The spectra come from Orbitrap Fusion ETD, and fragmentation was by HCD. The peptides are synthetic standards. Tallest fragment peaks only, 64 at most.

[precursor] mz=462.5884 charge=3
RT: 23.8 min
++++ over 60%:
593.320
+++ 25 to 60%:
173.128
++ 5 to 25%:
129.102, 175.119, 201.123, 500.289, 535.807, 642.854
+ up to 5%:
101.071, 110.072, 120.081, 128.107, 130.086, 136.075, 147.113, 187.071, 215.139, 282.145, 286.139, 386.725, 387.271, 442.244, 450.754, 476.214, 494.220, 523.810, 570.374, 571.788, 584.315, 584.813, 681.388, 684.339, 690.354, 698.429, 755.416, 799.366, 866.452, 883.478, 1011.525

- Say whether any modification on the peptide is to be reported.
  None to report.

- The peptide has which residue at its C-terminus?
  Arginine, written R.

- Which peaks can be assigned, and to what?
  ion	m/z
Q immonium	101.071
a2	173.128
y1	175.119
internal DA	187.071
b2	201.123
internal VDA	286.139
y7 2+	386.725
y3	387.271
y8-NH3 2+	442.244
y8 2+	450.754
y9 2+	500.289
y10 2+	535.807
y11-H2O 2+	584.315
y11 2+	593.320
y12 2+	642.854
y7-NH3	755.416
b9-H2O	866.452
y8-NH3	883.478

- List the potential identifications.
  TVDAVQGGRDVLR - 99%

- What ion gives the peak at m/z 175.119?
  Ion: y1. m/z: 175.119. Corresponds to the last residue (R), charge 1+.